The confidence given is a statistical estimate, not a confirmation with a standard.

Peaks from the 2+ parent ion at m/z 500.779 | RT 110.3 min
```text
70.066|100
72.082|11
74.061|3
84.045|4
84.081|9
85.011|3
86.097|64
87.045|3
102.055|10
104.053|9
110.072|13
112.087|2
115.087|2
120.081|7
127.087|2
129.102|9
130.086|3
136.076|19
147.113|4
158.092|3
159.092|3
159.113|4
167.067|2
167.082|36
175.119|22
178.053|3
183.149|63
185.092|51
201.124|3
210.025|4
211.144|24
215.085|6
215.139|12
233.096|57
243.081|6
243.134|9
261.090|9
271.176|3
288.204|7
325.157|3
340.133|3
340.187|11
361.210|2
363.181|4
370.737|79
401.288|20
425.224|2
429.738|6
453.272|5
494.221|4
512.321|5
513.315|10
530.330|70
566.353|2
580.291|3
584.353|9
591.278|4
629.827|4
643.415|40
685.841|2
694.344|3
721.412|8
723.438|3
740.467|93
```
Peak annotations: y1 +R (175.12), y2 +L (288.20), y3 +L (401.29), y4 +E (530.33), y5 +I (643.42), y6 +P (740.47), y6^2 (370.74), b2 +EM (261.09), y1-NH3 (158.09), y2-NH3 (271.18), y4-H2O (512.32), y6-NH3 (723.44), b2-H2O (243.08), b3-H2O (340.13), a1 (102.06), a2 (233.10), internal-PI-CO (183.15), internal-PI (211.14), internal-IE-CO (215.14), internal-IE (243.13), internal-PIE (340.19), internal-PIEL (453.27), internal-PIELL (566.35), imm P (70.07), imm E-H2O (84.05), imm L/I (86.10), imm M (104.05), imm R-NH3 (112.09)
Best match: EMPIELLR - firm
PTMs: none; Molecular formula: C44H77N11O13S; Calculated mass: 999.5423 Da; Cleavages seen: 6 of 7; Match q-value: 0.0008; Precursor neutral mass: 999.543 Da; Order not shown by the fragments: E1-M2

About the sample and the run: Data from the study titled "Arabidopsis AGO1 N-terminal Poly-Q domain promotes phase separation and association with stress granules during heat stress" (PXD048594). Organism: Arabidopsis thaliana. Peptides were produced with trypsin as the protease. Instrument of acquisition: Q Exactive Plus.